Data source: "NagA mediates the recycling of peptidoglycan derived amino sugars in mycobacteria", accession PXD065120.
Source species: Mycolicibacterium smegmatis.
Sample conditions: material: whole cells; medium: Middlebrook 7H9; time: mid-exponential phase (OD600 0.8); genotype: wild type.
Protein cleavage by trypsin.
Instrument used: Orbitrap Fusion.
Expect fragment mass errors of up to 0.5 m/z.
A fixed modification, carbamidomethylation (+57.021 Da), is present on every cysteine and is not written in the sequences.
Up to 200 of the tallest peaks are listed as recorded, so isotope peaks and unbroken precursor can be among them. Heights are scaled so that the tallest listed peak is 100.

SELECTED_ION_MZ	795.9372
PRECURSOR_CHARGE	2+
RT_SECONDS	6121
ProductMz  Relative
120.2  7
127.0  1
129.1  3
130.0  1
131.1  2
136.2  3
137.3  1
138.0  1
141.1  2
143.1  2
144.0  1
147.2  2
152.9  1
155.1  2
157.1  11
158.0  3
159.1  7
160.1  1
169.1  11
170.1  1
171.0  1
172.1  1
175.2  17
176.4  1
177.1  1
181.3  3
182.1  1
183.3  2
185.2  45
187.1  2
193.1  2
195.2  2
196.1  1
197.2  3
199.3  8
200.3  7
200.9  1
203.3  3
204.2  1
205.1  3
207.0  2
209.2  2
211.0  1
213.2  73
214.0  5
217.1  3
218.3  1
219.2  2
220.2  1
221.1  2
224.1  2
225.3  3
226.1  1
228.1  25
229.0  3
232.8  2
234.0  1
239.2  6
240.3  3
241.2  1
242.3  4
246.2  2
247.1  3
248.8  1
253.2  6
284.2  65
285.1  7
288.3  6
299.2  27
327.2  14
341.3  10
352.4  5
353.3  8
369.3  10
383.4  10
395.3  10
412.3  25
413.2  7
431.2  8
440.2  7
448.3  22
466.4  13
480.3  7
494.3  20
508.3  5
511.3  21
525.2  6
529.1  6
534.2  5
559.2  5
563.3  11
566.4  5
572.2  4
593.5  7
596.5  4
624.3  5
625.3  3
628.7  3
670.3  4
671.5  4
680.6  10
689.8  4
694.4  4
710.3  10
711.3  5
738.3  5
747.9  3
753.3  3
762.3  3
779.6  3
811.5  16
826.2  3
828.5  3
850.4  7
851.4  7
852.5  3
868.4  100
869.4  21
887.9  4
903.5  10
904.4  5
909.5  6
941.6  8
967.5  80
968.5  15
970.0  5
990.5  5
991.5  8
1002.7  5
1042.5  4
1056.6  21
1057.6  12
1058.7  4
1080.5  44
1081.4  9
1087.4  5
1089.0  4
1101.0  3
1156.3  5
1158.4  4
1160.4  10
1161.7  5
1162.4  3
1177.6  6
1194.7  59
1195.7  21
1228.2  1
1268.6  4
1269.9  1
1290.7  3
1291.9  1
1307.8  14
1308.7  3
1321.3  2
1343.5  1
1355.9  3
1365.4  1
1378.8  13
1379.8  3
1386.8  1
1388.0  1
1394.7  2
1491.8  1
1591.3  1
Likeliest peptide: VLAINLVGTFDCIR
How sure: 99%
PTMs: only the fixed ones
Chemical formula: C71H119N19O20S
Error: -0.1 ppm
Intensity explained: 57%
Backbone bonds with an ion: 12 of 13
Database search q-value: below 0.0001
Neutral mass: 1589.860 Da
Explained peaks: 175.2 (y1) | 288.3 (y2) | 448.3 (y3) | 563.3 (y4) | 710.3 (y5) | 811.5 (y6) | 868.4 (y7) | 967.5 (y8) | 1080.5 (y9) | 1194.7 (y10) | 1307.8 (y11) | 1378.8 (y12) | 213.2 (b2) | 284.2 (b3) | 511.3 (b5) | 157.1 (y1-H2O) | 431.2 (y3-NH3) | 850.4 (y7-H2O) | 851.4 (y7-NH3) | 1177.6 (y10-NH3) | 1290.7 (y11-NH3) | 494.3 (b5-NH3) | 185.2 (a2) | 369.3 (a4) | 596.5 (a6) | 120.2 (Imm-F) | 711.3 (y5 isotope) | 852.5 (y7-NH3 isotope) | 869.4 (y7 isotope) | 968.5 (y8 isotope) | 1081.4 (y9 isotope) | 1195.7 (y10 isotope) | 1308.7 (y11 isotope) | 1379.8 (y12 isotope)